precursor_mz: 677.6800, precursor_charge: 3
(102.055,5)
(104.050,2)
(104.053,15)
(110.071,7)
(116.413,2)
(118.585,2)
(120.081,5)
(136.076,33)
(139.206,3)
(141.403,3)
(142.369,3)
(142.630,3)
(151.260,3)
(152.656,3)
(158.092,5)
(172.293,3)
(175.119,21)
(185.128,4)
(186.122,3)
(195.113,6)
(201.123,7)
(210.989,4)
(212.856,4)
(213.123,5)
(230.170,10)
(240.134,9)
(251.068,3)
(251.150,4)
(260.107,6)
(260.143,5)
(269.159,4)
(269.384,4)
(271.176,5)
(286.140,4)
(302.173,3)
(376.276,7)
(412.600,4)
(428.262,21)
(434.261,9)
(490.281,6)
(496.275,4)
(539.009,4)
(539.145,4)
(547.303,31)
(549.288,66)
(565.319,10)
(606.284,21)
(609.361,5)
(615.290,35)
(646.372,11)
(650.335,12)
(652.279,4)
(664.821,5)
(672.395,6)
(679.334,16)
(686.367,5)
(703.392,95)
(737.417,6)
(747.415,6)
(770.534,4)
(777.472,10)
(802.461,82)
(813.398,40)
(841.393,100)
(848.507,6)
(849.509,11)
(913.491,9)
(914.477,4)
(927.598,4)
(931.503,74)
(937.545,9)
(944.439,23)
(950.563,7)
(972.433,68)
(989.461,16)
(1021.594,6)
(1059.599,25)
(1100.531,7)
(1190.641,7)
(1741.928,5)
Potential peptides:
- GFDEYMK[TMT6plex]EVGVGMALR [90%]
Mass error: +0.7 ppm
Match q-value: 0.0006
Ion assignments: 102.055: Imm-E, 104.053: Imm-M, 120.081: Imm-F, 136.076: Imm-Y, 158.092: y(1)-NH3+, 175.119: y(1)+, 185.128: internal AL, 230.170: whole tag, 260.107: internal GMA, 271.176: y(2)-NH3+, 286.140: internal EVG, 490.281: y(4)+, 547.303: y(5)+, 606.284: b(8)-H2O++, 615.290: b(8)++, 646.372: y(6)+, 664.821: b(9)++, 686.367: y(7)-NH3+, 703.392: y(7)+, 802.461: y(8)+, 913.491: y(9)-H2O+, 914.477: y(9)-NH3+, 931.503: y(9)+, 1100.531: b(7)+

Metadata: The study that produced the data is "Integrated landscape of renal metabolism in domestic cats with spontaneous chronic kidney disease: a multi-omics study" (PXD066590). Sample from Felis catus. The sample: material: kidney medulla. Protease: trypsin. Instrument used: Orbitrap Fusion Lumos.